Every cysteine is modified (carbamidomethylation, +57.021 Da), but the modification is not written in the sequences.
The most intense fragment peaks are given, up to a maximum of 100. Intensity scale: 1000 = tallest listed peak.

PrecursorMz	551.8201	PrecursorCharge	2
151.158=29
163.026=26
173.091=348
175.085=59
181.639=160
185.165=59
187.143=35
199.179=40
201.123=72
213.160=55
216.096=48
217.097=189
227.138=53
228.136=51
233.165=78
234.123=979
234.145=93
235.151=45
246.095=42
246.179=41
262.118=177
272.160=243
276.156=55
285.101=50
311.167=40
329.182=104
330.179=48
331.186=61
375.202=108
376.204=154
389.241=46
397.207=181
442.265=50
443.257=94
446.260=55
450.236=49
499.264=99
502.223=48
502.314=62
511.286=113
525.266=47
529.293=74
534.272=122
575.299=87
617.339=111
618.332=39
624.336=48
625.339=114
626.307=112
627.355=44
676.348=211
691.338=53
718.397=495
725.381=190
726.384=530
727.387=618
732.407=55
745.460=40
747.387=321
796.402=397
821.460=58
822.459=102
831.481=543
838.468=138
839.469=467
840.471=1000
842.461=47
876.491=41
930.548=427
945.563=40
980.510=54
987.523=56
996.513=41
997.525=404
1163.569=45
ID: TAVITDLLEK 0.99
Mods: none
Molecular formula: C49H87N11O17
Calculated monoisotopic mass: 1101.6281 Da
Mass error: -2.3 ppm
Share of listed intensity explained: 20%
Bond coverage: 7 of 9
From protein: Calcium channel YVC1 (YVC1, Q12324)
Location: 658-667
Protein's organism: Saccharomyces cerevisiae
Observed mass: 1101.626 Da
Order not shown by the fragments: T1-A2, E9-K10
Labelled peaks:
173.09: b2
272.16: b3
276.16: y2
389.24: y3
502.31: y4
617.34: y5
718.40: y6
831.48: y7
930.55: y8

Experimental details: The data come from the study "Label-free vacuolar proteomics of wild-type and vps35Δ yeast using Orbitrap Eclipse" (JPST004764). Sample: Saccharomyces cerevisiae. Sample details: strain: BY4741; material: isolated vacuoles; genotype: wild type; time: stationary phase. Proteins were cut into peptides with trypsin. Fragment spectra were generated by HCD and measured on Orbitrap Eclipse.